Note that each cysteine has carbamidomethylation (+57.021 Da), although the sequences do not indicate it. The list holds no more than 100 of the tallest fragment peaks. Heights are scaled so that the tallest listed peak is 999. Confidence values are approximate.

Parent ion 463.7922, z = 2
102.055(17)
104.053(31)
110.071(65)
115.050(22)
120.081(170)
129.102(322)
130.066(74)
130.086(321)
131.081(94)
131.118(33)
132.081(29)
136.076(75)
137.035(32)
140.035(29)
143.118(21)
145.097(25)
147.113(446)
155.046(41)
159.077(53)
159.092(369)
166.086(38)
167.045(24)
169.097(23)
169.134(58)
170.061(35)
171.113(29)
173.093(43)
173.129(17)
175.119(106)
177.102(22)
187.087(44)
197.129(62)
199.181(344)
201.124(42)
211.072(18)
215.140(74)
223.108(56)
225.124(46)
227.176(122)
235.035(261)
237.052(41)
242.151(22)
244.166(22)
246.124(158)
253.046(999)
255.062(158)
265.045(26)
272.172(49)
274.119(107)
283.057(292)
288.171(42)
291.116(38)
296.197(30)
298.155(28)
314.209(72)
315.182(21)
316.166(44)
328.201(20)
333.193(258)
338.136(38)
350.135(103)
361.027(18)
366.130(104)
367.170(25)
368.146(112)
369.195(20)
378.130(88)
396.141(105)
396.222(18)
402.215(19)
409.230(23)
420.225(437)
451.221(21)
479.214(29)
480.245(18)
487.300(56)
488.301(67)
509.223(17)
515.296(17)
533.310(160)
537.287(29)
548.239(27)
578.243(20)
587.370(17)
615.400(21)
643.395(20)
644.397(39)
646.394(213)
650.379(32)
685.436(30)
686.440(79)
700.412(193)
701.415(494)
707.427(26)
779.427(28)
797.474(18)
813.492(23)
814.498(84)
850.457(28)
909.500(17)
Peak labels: y1+ at 175.119, a2+ at 199.181, b2+ at 227.176, y3-NH3+ at 328.201, y5+ at 487.300, y7+ at 643.395, y8+ at 700.412, y9+ at 813.492
Candidate sequences:
* LLGGVAAGLR, probability 0.90
Theoretical neutral mass: 925.5709 Da
Precursor error: -1.1 ppm
Explained intensity: 10%
Backbone bonds with an ion: 5 of 9
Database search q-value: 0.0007
Protein match: TOG domain-containing protein (A0A8R2C6M2)
Taxon: Bombyx mori
Residues the ladder does not order: G4-V5, A6-L9

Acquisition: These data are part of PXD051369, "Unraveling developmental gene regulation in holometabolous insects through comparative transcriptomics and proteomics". Sample organism: Bombyx mori. Conditions of this sample: material: whole animal; time: egg, freshly laid (white); stage: egg. Proteins were proteolysed with trypsin. MS2 spectra: HCD, acquired on Orbitrap Exploris 480.